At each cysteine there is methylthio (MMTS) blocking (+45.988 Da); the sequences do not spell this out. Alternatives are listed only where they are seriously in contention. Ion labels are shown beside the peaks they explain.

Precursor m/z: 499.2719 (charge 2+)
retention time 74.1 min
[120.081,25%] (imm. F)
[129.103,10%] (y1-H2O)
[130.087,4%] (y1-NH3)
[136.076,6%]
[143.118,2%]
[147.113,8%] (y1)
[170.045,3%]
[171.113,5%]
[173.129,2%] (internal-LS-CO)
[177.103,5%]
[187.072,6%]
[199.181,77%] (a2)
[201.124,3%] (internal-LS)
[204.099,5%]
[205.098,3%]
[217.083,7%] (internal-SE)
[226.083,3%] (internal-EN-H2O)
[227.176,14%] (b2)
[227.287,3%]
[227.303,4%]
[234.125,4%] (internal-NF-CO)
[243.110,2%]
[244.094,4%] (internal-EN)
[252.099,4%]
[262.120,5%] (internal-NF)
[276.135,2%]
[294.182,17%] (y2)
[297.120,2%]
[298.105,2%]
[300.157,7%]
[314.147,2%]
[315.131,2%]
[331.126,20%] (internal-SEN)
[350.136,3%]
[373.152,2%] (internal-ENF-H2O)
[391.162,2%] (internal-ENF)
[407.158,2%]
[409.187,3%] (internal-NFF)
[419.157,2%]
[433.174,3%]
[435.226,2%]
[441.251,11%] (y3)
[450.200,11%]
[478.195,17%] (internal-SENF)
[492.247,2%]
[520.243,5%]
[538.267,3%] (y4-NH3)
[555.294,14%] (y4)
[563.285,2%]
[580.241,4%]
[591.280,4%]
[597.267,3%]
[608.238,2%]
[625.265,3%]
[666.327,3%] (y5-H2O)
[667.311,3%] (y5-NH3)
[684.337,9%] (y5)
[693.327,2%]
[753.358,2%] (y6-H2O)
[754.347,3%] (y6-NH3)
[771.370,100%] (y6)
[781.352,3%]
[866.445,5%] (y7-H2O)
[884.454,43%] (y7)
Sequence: ILSENFFK (confidence 0.99)
Chemical formula: C48H72N10O13
Calculated monoisotopic mass: 996.5280 Da
Precursor mass error: +1.2 ppm
Matched intensity: 78%
Cleavages seen: 7 of 7
Residues the ladder does not order: none

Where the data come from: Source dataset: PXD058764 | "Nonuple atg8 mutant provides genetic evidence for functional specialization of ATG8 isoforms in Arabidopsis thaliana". Material from Arabidopsis thaliana was analysed. The study tests whether the nine ATG8 isoforms of Arabidopsis thaliana have specialised functions, using a nonuple atg8 mutant complemented with single isoforms. Proximity labelling proteomics (TurboID fused to ATG8A or ATG8H, with TurboID alone as control) in seedlings under nitrogen starvation or control medium identifies isoform-specific interactors. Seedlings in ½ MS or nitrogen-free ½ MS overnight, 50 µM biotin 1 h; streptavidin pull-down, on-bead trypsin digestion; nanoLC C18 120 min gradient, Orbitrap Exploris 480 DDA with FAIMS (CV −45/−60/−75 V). Recorded for this sample: strain: Col-0; material: seedlings, 7-day-old; extract: streptavidin pull-down of biotinylated proteins, on-bead trypsin digest. Protein digestion was performed with trypsin. Which instrument and fragmentation? Orbitrap Exploris 480 and HCD.